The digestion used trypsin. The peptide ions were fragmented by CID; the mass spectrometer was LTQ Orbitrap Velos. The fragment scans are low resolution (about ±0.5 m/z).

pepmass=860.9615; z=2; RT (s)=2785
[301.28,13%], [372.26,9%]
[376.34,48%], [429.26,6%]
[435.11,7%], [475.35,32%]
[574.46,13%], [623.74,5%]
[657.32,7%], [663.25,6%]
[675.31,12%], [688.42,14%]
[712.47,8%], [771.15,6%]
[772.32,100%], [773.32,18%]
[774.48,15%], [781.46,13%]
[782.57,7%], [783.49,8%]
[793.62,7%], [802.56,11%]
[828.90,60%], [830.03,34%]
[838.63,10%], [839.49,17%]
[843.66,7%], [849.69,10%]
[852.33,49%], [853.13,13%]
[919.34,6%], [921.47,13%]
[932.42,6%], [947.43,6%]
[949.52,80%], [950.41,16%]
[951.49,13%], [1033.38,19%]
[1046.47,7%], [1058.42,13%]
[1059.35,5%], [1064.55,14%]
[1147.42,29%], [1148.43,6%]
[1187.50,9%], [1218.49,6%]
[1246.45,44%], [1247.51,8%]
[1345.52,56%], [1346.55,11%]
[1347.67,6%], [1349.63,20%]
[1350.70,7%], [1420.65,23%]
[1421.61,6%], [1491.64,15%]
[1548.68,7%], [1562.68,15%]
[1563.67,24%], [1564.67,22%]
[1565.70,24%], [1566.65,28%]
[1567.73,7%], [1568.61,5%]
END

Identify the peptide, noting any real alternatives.
(+229.16)-AAGC(+125.05)DFNNVVK(+229.16) (confidence 0.99)

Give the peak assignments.
- 301.28: b1+
- 372.26: b2+
- 376.34: y1+
- 429.26: b3+
- 475.35: y2+ or y6++
- 574.46: y3+
- 657.32: b4+
- 675.31: y9++
- 688.42: y4+
- 772.32: b5+
- 773.32: b5+ isotope
- 802.56: y5+
- 852.33: precursor-H2O++
- 919.34: b6+
- 932.42: y6-NH3+
- 949.52: y6+
- 950.41: y6+ isotope
- 1033.38: b7+
- 1046.47: y7-H2O+
- 1064.55: y7+
- 1147.42: b8+
- 1148.43: b8+ isotope
- 1218.49: a9+
- 1246.45: b9+
- 1247.51: b9+ isotope
- 1345.52: b10+
- 1346.55: b10+ isotope
- 1349.63: y9+
- 1350.70: y9+ isotope
- 1420.65: y10+
- 1421.61: y10+ isotope

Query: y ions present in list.
y1, y3, y4, y5, y6, y7, y9 and y10.

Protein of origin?
2-iminobutanoate/2-iminopropanoate deaminase (Rida, P52760), residues 68 to 78.

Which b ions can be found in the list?
b1, b2, b3, b4, b5, b6, b7, b8, b9 and b10.